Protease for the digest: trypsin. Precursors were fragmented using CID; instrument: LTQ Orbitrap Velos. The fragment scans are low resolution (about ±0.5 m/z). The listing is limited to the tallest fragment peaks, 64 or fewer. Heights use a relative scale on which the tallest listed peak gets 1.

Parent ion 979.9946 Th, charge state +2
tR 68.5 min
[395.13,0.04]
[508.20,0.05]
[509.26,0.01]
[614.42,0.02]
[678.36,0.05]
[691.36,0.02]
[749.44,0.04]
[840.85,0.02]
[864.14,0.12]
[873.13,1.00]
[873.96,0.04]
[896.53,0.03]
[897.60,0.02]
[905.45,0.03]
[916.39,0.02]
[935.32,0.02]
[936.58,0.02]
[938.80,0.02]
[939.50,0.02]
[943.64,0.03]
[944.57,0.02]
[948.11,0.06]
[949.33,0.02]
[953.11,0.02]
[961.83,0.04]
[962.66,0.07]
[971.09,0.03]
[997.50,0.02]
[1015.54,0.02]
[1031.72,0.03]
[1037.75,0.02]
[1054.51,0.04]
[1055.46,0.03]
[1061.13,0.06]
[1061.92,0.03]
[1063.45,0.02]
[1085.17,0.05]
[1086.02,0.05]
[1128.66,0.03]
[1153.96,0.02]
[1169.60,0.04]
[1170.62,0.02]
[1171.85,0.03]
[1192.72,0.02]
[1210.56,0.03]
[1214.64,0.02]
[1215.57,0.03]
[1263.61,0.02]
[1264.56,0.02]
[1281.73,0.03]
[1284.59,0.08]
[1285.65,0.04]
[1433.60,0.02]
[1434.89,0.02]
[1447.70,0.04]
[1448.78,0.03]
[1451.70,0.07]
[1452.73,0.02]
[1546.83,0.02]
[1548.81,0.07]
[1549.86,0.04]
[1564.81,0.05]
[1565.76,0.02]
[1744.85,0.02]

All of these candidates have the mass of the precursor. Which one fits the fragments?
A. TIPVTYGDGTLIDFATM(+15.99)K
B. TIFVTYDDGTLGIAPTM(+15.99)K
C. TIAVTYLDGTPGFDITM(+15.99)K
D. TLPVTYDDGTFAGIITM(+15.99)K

The peptide is TLPVTYDDGTFAGIITM(+15.99)K (D). Per candidate, the matched b and y ions number 9 for A, 6 for B, 6 for C and 20 for D.

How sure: 0.99
Interpreted peaks: y3 at 395.13, y4 at 508.20, y4 M+1 at 509.26, y6 at 678.36, y7 at 749.44, y16-H2O^2 at 864.14, y16^2 at 873.13, y8 at 896.53, y8 M+1 at 897.60, b8 at 905.45, p-H2O^2 at 971.09, y10 at 1054.51, y10 M+1 at 1055.46, b10 at 1063.45, y11 at 1169.60, y11 M+1 at 1170.62, b11 at 1210.56, b12-H2O at 1263.61, b12 at 1281.73, y12 at 1284.59, y12 M+1 at 1285.65, b14-H2O at 1433.60, y13 at 1447.70, y13 M+1 at 1448.78, b14 at 1451.70, b14 M+1 at 1452.73, b15-H2O at 1546.83, y14 at 1548.81, y14 M+1 at 1549.86, b15 at 1564.81, b15 M+1 at 1565.76